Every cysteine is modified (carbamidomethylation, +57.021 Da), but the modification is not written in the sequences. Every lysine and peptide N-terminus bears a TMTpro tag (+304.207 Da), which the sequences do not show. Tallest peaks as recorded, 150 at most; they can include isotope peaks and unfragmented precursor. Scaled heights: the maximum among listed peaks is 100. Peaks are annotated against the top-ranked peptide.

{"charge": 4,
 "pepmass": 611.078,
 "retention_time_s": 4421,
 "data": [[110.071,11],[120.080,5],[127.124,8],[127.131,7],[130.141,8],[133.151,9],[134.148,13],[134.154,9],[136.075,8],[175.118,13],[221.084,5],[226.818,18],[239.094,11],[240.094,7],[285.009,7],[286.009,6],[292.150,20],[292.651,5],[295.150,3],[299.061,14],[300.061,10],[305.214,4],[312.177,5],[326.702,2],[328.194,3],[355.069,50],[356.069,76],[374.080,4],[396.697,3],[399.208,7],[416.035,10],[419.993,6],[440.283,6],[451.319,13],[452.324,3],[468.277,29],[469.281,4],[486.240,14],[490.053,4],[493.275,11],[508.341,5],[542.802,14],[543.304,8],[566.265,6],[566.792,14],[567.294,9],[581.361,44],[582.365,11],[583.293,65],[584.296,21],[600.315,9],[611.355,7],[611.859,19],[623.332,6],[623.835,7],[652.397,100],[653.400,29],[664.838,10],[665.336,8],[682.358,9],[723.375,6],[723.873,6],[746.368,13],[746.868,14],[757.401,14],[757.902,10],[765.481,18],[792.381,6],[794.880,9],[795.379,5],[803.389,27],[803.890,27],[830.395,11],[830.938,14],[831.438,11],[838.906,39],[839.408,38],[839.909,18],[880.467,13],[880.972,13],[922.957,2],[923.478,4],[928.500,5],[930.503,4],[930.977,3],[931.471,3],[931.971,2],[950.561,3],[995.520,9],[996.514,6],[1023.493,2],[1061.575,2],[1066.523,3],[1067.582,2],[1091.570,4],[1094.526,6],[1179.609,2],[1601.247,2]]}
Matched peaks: 175.118 -> y1+ | 312.177 -> y2+ | 399.208 -> y3+ | 486.240 -> y4+ | 583.293 -> y5+ | 292.150 -> y5++ | 682.358 -> y6+ | 928.500 -> y8+ | 542.802 -> y9++ | 600.315 -> y10++ | 664.838 -> y11++ | 746.368 -> y12++ | 803.389 -> y13++ | 838.906 -> y14++ | 468.277 -> b1+ | 581.361 -> b2+ | 652.397 -> b3+ | 765.481 -> b4+ | 950.561 -> b6+ | 757.401 -> b10++ | 830.938 -> b11++ | 880.467 -> b12++ | 295.150 -> y2-NH3+ | 566.265 -> y5-NH3+ | 794.880 -> y13-NH3++ | 830.395 -> y14-NH3++ | 440.283 -> a1+ | 110.071 -> immonium H | 120.080 -> immonium F | 136.075 -> immonium Y | 305.214 -> whole tag | 127.124 -> tag reporter | 127.131 -> tag reporter | 130.141 -> tag reporter | 133.151 -> tag reporter | 134.148 -> tag reporter | 134.154 -> tag reporter | 292.651 -> y5++ isotope | 469.281 -> b1+ isotope | 543.304 -> y9++ isotope | 582.365 -> b2+ isotope | 584.296 -> y5+ isotope | 653.400 -> b3+ isotope | 665.336 -> y11++ isotope | 746.868 -> y12++ isotope | 757.902 -> b10++ isotope | 795.379 -> y13-NH3++ isotope | 803.890 -> y13++ isotope | 831.438 -> b11++ isotope | 839.408 -> y14++ isotope | 839.909 -> y14++ 2nd isotope | 880.972 -> b12++ isotope
Candidates, best first:
* YLAIANYEDRFVVPSSHR (high)
Elemental formula: C105[13C]7H170N28[15N]2O31
Monoisotopic mass: 2440.2824 Da
Matched intensity: 67%
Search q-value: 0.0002
Order taken from the database: none

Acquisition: Proteins were proteolysed with trypsin. These spectra were measured on Orbitrap Fusion Lumos.